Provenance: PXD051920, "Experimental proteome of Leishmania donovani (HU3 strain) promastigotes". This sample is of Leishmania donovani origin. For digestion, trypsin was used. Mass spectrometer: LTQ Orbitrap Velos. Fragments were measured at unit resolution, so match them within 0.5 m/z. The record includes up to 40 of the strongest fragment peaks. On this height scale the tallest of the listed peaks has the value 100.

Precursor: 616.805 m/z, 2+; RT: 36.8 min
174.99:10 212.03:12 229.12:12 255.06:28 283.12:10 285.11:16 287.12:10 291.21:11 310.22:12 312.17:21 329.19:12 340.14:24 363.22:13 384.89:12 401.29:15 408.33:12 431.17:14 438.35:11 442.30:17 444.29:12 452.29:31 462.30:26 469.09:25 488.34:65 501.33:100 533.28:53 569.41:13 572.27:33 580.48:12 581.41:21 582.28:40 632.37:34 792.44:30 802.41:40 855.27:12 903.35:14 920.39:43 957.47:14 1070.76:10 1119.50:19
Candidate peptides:
  IAQQC[Carbamidomethyl]VADAEK: very high, 99%
Monoisotopic mass: 1231.5867 Da
Bond coverage: 7 of 10
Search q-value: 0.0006
Fragment annotation:
533.28 → y5+
920.39 → y8+
632.37 → y6+
792.44 → y7+
462.30 → y4+
1119.50 → y10+
285.11 → a3+
903.35 → y8-NH3+
957.47 → b9+
329.19 → y3-H2O+
444.29 → y4-H2O+